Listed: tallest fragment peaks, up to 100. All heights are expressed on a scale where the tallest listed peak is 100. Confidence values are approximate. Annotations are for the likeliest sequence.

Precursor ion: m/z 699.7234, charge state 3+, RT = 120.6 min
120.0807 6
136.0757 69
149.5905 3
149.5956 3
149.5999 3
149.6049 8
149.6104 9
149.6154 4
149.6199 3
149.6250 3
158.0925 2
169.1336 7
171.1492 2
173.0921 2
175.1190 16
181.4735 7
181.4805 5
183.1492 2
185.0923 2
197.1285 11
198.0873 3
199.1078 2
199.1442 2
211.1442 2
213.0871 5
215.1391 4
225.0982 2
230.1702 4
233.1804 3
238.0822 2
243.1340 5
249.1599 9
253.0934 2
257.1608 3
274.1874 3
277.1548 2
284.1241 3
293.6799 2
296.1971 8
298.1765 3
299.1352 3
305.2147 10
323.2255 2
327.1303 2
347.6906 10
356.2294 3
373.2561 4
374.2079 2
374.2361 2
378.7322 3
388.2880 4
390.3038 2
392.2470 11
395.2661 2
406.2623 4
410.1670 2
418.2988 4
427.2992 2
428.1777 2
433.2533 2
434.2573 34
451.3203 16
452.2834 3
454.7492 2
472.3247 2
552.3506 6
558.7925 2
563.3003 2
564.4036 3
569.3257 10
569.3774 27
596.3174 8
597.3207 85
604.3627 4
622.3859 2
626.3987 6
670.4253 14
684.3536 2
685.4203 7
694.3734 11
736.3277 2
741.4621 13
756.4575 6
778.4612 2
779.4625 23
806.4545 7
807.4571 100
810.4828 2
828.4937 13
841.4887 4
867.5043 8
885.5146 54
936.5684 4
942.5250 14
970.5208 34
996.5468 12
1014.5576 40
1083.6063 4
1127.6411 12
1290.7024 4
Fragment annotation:
* 136.0757 = immonium Y
* 158.0925 = y1-NH3
* 169.1336 = int PV-CO
* 171.1492 = int VV-CO
* 173.0921 = int AT
* 175.1190 = y1
* 183.1492 = int PL-CO
* 197.1285 = int PV
* 199.1078 = int TP
* 199.1442 = int VV
* 211.1442 = int PL
* 215.1391 = int IE-CO
* 243.1340 = int IE
* 249.1599 = int LY-CO
* 257.1608 = y2-NH3
* 274.1874 = y2
* 277.1548 = int LY
* 296.1971 = int PVV
* 298.1765 = int TPV
* 305.2147 = cleaved tag
* 356.2294 = y3-NH3
* 373.2561 = y3
* 374.2079 = int YPL
* 395.2661 = int PVVV
* 406.2623 = a1
* 434.2573 = b1
* 472.3247 = y4
* 552.3506 = y5-NH3
* 569.3257 = a2
* 569.3774 = y5
* 597.3207 = b2
* 670.4253 = y6
* 694.3734 = b3
* 741.4621 = y7
* 779.4625 = a4
* 807.4571 = b4
* 810.4828 = y8-H2O
* 828.4937 = y8
* 867.5043 = y9-H2O
* 885.5146 = y9
* 942.5250 = a5
* 970.5208 = b5
* 996.5468 = y10-H2O
* 1014.5576 = y10
* 1083.6063 = b6
* 1127.6411 = y11
* 1290.7024 = y12
Top candidate: (+304.21)-EYPLYIEGSATPVVVR (confidence 0.99)
Intensity explained: 77% | Bonds covered: 15 of 15 | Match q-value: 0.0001 | Species: Mus musculus | Observed mass: 2096.148 Da | Residues whose order the peaks leave open: none

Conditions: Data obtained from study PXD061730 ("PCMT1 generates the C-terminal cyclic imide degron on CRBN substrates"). Species listed for the study: Homo sapiens and Mus musculus. The sample: run type: fraction series; material: hippocampus; tmt channels: wild type and Crbn knockout mice (4 each); fraction: 7. Enzymatic digestion was performed using trypsin. The instrument in this experiment was Orbitrap Eclipse; ions were fragmented by HCD.